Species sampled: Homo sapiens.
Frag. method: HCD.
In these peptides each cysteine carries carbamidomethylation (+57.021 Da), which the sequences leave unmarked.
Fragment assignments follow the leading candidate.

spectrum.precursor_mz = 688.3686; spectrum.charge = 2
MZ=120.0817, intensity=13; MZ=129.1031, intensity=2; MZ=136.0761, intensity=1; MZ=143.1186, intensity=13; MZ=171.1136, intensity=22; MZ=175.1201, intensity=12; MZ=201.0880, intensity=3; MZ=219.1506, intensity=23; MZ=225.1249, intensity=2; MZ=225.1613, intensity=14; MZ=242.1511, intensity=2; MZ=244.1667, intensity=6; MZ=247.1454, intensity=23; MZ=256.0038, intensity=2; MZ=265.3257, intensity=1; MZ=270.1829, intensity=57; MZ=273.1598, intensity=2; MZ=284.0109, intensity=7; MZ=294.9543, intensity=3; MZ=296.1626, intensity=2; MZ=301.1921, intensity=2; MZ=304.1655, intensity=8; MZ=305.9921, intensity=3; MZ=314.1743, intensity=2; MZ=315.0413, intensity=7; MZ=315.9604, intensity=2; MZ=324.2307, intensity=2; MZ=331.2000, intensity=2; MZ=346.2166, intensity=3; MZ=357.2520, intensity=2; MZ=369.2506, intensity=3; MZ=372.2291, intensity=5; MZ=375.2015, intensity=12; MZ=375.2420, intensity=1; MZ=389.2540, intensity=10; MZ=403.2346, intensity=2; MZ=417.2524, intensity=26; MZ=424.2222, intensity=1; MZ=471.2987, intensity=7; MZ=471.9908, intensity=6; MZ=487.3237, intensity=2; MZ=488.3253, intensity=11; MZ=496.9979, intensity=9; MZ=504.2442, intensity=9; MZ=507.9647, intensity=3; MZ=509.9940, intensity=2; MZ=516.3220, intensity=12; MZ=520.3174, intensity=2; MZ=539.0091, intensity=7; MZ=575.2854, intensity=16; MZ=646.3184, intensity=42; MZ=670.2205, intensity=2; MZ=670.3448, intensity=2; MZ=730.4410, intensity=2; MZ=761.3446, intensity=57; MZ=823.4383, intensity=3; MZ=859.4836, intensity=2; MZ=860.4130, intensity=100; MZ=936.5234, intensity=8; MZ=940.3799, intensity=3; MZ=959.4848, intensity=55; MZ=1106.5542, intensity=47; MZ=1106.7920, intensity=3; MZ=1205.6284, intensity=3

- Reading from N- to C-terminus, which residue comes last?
  The residue is arginine (R).

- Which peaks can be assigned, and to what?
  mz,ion
175.1201,y_1 +R
304.1655,y_2 +E
375.2015,y_3 +A
504.2442,y_4 +E
575.2854,y_5 +A
646.3184,y_6 +A
761.3446,y_7 +D
860.4130,y_8 +V
959.4848,y_9 +V
1106.5542,y_10 +F
1205.6284,y_11 +V
171.1136,b_2 +GL
270.1829,b_3 +V
417.2524,b_4 +F
516.3220,b_5 +V
143.1186,a_2
389.2540,a_4
488.3253,a_5
201.0880,internal AE
219.1506,internal VF-CO
247.1454,internal VF
314.1743,internal VVD
346.2166,internal VFV
120.0817,immonium F

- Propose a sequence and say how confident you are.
  1. GLVFVVDAAEAER [confident]

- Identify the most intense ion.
  Peak m/z 860.4130 -> y_8: the last 8 residues (VDAAEAER), charge 1+.

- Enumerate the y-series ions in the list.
  y1, y2, y3, y4, y5, y6, y7, y8, y9, y10 and y11.

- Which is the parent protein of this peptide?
  ADP-ribosylation factor-like protein 4D (ARL4D, P49703), residues 96 to 108.

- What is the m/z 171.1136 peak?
  Ion: b_2. m/z: 171.1136. Corresponds to the first 2 residues (GL), charge 1+.